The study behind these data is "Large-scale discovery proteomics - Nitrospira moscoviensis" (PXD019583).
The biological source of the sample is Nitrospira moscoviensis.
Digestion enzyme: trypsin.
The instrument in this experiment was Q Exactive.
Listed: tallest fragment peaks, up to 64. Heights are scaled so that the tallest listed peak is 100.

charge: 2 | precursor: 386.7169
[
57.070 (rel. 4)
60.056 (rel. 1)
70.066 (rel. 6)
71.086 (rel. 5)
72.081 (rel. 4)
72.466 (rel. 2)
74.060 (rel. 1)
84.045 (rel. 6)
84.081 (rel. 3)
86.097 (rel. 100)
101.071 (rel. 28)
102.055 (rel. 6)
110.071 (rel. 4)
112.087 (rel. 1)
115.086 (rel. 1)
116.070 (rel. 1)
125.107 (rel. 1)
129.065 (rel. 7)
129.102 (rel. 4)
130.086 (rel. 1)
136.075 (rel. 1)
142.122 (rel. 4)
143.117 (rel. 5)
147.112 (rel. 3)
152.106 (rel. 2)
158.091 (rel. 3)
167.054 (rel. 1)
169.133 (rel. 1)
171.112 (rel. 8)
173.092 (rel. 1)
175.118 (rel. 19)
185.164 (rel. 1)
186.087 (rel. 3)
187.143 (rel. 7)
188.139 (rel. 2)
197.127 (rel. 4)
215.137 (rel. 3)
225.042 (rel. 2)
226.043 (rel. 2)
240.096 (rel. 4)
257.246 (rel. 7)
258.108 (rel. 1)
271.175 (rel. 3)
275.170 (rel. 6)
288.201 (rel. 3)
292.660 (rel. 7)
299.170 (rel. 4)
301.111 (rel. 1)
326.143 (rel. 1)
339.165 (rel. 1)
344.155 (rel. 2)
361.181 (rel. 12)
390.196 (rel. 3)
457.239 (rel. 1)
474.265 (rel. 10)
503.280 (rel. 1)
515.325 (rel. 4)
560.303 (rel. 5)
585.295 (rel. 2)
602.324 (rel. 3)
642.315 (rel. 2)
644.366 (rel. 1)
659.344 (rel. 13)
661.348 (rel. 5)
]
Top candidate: LGQLGER (0.98)
Molecular formula: C32H57N11O11
Monoisotopic mass: 771.4239 Da
Precursor error: -6.0 ppm
Bond coverage: 5 of 6
Source protein: Putative CRISPR-associated protein Cas8a1/Csx13 (NITMOv2_1505, A0A0K2GAE4)
Fragment matches: 84.05 (immonium E-H2O), 86.10 (immonium L/I), 101.07 (immonium Q), 102.06 (immonium E), 112.09 (immonium R-NH3), 143.12 (a2), 158.09 (y1-NH3), 171.11 (b2), 175.12 (y1), 186.09 (internal-GQ), 271.18 (a3), 292.66 (y5-H2O++), 299.17 (b3), 344.16 (y3-NH3), 361.18 (y3), 457.24 (y4-NH3), 474.27 (y4), 585.30 (y5-NH3), 602.32 (y5), 642.32 (y6-NH3), 659.34 (y6)